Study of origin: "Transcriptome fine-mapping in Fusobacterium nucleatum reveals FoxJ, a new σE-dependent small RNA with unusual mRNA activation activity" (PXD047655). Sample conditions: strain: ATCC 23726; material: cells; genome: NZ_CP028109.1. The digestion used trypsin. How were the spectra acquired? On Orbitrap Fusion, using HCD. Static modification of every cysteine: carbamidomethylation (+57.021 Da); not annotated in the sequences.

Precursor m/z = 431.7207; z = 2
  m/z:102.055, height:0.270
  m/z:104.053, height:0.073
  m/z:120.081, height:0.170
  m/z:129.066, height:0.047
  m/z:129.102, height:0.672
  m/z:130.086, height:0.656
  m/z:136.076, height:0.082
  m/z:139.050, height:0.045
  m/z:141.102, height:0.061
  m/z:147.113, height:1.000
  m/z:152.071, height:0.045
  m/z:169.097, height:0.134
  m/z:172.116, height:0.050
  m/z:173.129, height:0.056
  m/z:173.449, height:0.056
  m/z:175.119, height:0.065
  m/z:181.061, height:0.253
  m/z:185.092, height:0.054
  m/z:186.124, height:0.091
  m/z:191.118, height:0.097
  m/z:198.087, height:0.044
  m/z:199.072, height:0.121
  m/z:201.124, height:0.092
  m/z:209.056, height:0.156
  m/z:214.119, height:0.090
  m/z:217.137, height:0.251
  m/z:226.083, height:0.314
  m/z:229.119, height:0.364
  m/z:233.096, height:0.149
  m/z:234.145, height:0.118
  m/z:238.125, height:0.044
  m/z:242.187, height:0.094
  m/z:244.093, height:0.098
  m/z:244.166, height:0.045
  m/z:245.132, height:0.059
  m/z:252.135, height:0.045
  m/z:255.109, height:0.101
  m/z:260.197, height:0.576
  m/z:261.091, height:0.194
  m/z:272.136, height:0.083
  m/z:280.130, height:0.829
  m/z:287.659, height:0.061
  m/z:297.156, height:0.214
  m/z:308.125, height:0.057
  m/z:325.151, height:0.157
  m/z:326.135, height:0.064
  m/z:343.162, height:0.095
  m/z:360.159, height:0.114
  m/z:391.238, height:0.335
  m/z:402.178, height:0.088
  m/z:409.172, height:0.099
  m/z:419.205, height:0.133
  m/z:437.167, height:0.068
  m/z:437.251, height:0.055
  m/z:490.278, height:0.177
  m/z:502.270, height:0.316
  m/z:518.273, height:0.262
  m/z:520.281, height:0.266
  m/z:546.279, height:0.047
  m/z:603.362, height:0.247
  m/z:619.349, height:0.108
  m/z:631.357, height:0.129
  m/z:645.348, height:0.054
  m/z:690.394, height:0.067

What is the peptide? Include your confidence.
ENVEMLK
Confidence: 99%

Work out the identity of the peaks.
102.055 = a1, 104.053 = immonium M, 129.102 = y1-H2O, 130.086 = y1-NH3, 147.113 = y1, 226.083 = b2-H2O, 242.187 = y2-H2O, 244.093 = b2, 260.197 = y2, 325.151 = b3-H2O, 326.135 = b3-NH3, 343.162 = b3, 360.159 = int(VEM), 391.238 = y3, 502.270 = y4-H2O, 520.281 = y4, 619.349 = y5

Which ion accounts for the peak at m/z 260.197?
It is y2 at m/z 260.197: the last 2 residues (LK), charge 1+.

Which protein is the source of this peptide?
Serine--tRNA ligase (serS, Q8RH11), residues 9 to 15.

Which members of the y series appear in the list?
y1, y2, y3, y4 and y5.